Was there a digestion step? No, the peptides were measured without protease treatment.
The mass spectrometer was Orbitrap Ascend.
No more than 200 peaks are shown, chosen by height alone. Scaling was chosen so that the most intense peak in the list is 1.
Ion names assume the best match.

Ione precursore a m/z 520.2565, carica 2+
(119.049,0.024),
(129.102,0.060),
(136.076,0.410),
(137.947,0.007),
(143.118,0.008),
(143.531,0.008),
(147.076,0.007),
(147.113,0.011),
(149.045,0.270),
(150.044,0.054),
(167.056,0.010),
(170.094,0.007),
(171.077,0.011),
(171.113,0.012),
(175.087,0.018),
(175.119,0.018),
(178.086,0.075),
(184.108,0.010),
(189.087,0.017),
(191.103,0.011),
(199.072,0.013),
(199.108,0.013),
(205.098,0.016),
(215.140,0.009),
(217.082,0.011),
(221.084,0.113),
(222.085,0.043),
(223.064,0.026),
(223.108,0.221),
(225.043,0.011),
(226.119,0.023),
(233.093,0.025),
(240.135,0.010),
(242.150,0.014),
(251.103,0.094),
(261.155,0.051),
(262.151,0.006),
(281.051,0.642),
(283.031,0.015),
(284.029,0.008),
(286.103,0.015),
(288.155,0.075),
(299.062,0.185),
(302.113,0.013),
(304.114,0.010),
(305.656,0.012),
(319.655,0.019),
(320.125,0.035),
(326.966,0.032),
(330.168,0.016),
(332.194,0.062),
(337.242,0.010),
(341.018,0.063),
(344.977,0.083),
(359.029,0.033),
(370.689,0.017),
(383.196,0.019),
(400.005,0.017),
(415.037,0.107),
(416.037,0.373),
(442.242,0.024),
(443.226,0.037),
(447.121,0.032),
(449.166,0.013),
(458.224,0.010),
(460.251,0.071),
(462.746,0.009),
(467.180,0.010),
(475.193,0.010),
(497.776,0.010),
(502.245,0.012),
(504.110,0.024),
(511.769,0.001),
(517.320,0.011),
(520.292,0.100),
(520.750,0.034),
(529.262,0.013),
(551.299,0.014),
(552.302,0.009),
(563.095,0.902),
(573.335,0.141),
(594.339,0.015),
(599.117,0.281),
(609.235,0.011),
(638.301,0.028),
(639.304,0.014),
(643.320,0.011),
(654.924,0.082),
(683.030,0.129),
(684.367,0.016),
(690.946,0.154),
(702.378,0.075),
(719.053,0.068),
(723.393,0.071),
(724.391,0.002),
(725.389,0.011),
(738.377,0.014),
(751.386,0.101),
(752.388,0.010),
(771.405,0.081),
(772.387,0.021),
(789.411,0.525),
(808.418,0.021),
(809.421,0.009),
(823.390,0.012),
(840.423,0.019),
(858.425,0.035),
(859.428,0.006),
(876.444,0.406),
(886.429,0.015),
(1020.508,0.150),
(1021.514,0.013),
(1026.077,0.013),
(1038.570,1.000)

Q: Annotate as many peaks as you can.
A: 147.113 y1; 261.155 y2; 332.194 y3; 460.251 y4; 573.335 y5; 702.378 y6; 789.411 y7; 876.444 y8; 251.103 b2; 467.180 b4; 129.102 y1-18; 442.242 y4-18; 443.226 y4-17; 684.367 y6-18; 771.405 y7-18; 772.387 y7-17; 858.425 y8-18; 233.093 b2-18; 320.125 b3-18; 449.166 b4-18; 223.108 a2; 286.103 internal SSE-18; 304.114 internal SSE; 330.168 internal SEI; 458.224 internal SEIQ; 136.076 Imm-Y; 859.428 y8-18 isotope

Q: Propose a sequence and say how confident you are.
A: YSSEIQANK
Confidence in the match: very high
Alternative assignments: none in contention

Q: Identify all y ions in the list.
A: y1, y2, y3, y4, y5, y6, y7 and y8.

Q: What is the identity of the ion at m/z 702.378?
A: m/z 702.378, ion y6, the last 6 residues (EIQANK), charge 1+.